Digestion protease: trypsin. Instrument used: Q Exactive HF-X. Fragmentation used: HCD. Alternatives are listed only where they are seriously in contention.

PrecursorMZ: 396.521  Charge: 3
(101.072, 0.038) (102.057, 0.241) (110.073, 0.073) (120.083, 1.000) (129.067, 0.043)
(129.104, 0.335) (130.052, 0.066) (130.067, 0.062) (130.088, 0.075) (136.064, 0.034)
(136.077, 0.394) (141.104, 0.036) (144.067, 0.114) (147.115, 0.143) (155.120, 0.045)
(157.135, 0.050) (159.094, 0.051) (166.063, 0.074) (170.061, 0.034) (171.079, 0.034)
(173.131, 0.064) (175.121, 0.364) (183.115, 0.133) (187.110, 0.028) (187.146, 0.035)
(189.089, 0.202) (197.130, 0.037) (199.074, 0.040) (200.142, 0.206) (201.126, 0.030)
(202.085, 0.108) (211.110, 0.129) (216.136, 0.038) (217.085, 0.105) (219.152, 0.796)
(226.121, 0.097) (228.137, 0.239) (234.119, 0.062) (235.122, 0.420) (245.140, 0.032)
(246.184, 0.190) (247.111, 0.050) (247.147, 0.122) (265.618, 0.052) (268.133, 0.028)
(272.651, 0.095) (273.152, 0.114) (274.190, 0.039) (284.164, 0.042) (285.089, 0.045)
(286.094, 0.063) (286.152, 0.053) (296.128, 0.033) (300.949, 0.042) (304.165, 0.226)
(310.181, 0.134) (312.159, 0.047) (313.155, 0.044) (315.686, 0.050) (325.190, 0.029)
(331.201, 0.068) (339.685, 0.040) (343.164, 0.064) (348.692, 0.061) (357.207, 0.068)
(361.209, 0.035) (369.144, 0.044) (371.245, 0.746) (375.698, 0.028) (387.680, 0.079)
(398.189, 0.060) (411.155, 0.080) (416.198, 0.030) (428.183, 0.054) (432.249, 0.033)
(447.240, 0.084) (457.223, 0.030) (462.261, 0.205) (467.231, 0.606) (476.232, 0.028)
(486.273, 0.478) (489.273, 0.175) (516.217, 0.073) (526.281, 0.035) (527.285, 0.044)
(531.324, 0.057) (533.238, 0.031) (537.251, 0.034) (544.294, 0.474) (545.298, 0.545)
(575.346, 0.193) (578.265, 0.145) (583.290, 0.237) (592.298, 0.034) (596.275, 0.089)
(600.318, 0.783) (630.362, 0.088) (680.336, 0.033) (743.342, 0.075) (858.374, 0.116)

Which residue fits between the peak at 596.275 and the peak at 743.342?
Subtraction gives 147.067, which matches the residue mass of phenylalanine (F) (147.068).

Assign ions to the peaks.
102.06: Imm-E
120.08: Imm-F
136.08: Imm-Y
175.12: y1
202.09: b2
234.12: y3 2+
286.15: y2-H2O
304.17: y2
313.16: b3-NH3
428.18: b4-NH3
467.23: y3
537.25: y8 2+
578.27: y4-H2O
596.28: y4
743.34: y5
858.37: y6

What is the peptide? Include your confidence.
NSKDFEYER, probability 99%

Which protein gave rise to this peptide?
Phosphopantetheine adenylyltransferase (coaD, A0AB35FZV9, Leuconostoc gelidum), residues 91 to 99; it is shared, with other genes numbering 1.